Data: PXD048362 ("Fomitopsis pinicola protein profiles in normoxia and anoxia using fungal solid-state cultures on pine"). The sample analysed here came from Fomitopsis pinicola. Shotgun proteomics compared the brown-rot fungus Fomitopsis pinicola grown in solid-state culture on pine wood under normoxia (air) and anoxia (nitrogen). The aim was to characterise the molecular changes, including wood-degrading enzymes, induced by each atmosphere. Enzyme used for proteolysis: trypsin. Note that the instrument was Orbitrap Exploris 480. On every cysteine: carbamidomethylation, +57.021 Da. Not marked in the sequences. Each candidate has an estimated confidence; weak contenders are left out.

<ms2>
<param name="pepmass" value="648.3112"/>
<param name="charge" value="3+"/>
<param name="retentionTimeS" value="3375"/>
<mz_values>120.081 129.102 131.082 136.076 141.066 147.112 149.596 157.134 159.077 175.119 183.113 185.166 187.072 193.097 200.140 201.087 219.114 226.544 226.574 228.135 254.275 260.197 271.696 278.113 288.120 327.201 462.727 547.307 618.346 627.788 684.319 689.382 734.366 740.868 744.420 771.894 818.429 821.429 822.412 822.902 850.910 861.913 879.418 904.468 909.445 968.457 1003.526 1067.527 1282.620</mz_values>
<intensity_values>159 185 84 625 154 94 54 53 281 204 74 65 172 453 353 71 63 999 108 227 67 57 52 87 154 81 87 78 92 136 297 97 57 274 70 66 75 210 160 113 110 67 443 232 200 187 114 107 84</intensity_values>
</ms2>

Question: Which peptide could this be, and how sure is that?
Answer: {"GYGFVHYETAEAAESAIK": "99%"}

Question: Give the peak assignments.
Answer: 120.081: imm. F, 129.102: y1-H2O, 136.076: imm. Y, 147.112: y1, 193.097: a2, 260.197: y2, 278.113: b3, 288.120: int AES, 547.307: y5, 618.346: y6, 689.382: y7, 818.429: y8, 861.913: y16(2+), 1282.620: y12
Likely also present: NLVM(ox)SFNQIGR/2 at m/z 647.83, with 175.119: y1, 228.135: b2, 327.201: b3, 821.429: y7, 968.457: y8, 1067.527: y9